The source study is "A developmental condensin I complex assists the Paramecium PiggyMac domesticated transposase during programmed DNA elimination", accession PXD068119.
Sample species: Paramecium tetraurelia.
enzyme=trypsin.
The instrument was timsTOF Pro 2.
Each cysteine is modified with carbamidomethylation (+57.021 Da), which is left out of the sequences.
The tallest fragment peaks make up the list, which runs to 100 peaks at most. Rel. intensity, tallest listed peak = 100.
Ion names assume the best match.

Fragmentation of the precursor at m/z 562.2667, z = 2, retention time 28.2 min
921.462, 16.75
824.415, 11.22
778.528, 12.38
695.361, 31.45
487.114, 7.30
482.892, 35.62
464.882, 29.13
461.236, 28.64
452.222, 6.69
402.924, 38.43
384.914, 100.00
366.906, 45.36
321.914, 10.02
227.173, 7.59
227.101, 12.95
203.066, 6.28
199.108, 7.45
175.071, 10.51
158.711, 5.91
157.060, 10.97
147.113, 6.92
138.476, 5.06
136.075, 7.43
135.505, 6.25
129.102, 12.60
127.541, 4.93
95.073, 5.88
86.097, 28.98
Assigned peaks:
147.11 → y1 +K
695.36 → y6
824.42 → y7 +E
921.46 → y8 +P
461.24 → y8²⁺
203.07 → b2 +SD
129.10 → y1-H2O
175.07 → a2
Proposed sequence: SDPESTNVFK
Estimated probability: 0.90
Modified residues: none | Calculated monoisotopic mass: 1122.5193 Da | Mass error: -0.4 ppm | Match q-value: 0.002